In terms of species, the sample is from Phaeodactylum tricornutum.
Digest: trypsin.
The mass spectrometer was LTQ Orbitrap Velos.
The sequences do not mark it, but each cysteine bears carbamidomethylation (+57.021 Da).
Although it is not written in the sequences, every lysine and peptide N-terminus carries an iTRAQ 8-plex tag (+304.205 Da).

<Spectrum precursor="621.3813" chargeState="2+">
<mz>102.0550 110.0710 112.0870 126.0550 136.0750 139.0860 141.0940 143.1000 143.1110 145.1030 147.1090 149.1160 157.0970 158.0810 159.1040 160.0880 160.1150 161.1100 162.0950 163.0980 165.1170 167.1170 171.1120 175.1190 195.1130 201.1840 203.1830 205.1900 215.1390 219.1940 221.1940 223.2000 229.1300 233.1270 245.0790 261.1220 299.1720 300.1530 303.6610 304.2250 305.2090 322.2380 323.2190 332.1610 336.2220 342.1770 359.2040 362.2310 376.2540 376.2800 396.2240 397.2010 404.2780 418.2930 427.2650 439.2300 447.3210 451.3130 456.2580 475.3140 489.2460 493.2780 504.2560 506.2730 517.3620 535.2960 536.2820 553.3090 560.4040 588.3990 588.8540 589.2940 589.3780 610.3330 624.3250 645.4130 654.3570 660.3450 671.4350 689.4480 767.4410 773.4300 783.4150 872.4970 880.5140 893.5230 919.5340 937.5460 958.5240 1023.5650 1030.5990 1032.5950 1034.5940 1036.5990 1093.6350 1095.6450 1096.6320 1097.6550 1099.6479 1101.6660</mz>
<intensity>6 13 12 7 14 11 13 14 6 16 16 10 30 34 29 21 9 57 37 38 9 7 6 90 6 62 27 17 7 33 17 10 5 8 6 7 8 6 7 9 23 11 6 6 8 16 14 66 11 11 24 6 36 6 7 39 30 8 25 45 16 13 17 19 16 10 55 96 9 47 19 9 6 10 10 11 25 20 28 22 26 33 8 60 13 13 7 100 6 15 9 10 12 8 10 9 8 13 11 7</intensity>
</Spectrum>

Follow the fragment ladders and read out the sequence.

The neutral mass of the precursor (m/z 621.3813, 2+) is 1240.748 Da.

y series | from C-terminus | start H2O + H+ (19.018):
y1 175.1190: +156.1012 = R
y3 359.2040: +184.0850 = perhaps P + S (order unknown)
y4 456.2580: +97.0540 = P
y5 553.3090: +97.0510 = P
y6 654.3570: +101.0480 = T
y7 767.4410: +113.0840 = L/I
y8 880.5140: +113.0730 = L/I
The whole peptide (MH+) lies 361.24 above the last y ion, matching G with the terminal +304.21

The b ladder begins at 1.007 (a proton) and is read from the N-terminus:
b1 362.2310: +361.2237 = G with the terminal +304.21
b2 475.3140: +113.0830 = L/I
b3 588.3990: +113.0850 = L/I
b4 689.4480: +101.0490 = T

From these steps alone: GLLTPP{184.0850}R. Each L may be isoleucine.

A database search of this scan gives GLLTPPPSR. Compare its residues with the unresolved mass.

184.0850 = PS (calculated 184.085)
The whole peptide comes to 1240.745 Da, against 1240.748 measured.

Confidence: near certain, 99%
Marked peaks:
y1+	175.1190
y3+	359.2040
y4+	456.2580
y5+	553.3090
y6+	654.3570
y7+	767.4410
y8+	880.5140
b1+	362.2310
b2+	475.3140
b3+	588.3990
b4+	689.4480
y3-NH3+	342.1770
y4-NH3+	439.2300
y5-H2O+	535.2960
y5-NH3+	536.2820
b4-H2O+	671.4350
a2+	447.3210
a3+	560.4040
imm. R-NH3	112.0870